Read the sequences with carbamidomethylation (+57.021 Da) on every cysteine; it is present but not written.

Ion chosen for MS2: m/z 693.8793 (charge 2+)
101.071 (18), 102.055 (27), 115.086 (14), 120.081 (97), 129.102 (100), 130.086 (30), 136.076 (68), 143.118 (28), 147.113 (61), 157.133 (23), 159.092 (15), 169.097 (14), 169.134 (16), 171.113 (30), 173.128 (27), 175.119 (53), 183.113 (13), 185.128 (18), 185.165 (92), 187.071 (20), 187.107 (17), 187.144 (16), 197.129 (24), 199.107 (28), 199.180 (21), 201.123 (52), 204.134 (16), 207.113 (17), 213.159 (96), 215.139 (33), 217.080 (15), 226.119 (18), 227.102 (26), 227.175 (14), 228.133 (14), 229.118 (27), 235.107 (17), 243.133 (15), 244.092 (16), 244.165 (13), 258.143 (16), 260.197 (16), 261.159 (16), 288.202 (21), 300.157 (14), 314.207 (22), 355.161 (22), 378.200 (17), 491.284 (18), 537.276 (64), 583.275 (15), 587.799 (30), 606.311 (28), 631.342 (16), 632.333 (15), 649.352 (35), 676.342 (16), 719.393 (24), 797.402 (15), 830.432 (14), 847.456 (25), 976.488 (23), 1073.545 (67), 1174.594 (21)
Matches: no confident match
Measured neutral mass: 1385.744 Da

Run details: Proteolytic enzyme: trypsin. Instrument: Q Exactive Plus (fragmentation by HCD).